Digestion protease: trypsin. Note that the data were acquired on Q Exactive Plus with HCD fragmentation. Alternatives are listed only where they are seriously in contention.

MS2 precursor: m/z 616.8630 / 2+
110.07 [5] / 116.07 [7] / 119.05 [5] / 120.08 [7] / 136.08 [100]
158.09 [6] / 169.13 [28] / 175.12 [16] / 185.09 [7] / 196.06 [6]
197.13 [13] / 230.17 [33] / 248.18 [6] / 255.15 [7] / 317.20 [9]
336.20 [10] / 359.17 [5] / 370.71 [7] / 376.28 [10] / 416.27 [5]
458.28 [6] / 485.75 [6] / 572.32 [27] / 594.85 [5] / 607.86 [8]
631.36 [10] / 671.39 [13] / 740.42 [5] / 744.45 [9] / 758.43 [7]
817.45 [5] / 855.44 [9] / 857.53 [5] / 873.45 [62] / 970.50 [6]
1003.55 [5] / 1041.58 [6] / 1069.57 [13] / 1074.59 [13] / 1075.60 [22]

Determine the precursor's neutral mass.
Neutral mass = 2 × (m/z − 1.00728) = 1231.711 Da.

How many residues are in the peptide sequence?
A total of 10 residues.

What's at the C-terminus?
R = arginine.

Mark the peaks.
* 175.12 = y(1) +R
* 817.45 = y(8)
* 317.20 = b(1) +[TMT6plex]-S
* 416.27 = b(2) +V
* 631.36 = b(4) +TN
* 744.45 = b(5) +I
* 857.53 = b(6) +L
* 158.09 = y(1)-17
* 359.17 = y(4)-17
* 1041.58 = b(9)-17
* 607.86 = precursor-18(2+)
* 230.17 = tag ion

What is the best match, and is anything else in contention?
[TMT6plex]-SVTNILGSGR
Match confidence: 99%